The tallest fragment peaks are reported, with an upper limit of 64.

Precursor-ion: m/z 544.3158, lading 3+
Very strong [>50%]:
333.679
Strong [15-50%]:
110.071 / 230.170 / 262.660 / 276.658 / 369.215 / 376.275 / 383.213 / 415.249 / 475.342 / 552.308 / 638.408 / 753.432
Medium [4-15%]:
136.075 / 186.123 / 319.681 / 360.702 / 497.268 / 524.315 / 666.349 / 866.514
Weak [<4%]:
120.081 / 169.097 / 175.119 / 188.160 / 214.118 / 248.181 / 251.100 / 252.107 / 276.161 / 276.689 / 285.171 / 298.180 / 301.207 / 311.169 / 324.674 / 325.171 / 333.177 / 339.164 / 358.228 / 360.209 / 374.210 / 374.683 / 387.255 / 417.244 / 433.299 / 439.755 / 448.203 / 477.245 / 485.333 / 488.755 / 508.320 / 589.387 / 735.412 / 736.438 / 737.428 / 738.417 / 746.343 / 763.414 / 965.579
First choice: [TMT6plex]-AGGHNVLDYVK[TMT6plex], probability 99%
Mods: a TMT 6/10/11-plex tag on the N-terminus and a TMT 6/10/11-plex tag on K11
Molecular formula: C68[13C]8H121N17[15N]2O20
Calculated monoisotopic mass: 1629.9244 Da
Precursor error: +0.7 ppm
Matched intensity: 76%
Cleavages seen: 10 of 10
From protein: Isoleucine--tRNA ligase, mitochondrial (IARS2, Q5ZKA2)
Organism: Gallus gallus
Observed mass: 1629.926 Da
Annotation:
ion	m/z
b5 2+	333.679
b4 2+	276.658
y1	376.275
H immonium	110.071
y3	638.408
b4	552.308
b3	415.249
y4	753.432
whole tag	230.170
b6 2+	383.213
y2	475.342
y5	866.514
b8 2+	497.268
a4	524.315
Y immonium	136.075
b5	666.349
internal-NV-CO	186.123
b5-H2O 2+	324.674
y6	965.579
b8-NH3 2+	488.755
internal-NV	214.118
b7 2+	439.755
b6-H2O 2+	374.210
a3	387.255
internal-HN	252.107
b2	358.228
b1	301.207

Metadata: Species of origin: Gallus gallus. Recorded for this sample: strain: specific-pathogen-free chicken; material: bursa of Fabricius; fraction: 5. Enzyme used for proteolysis: trypsin. Tandem mass spectra were obtained on Q Exactive Plus by means of HCD fragmentation.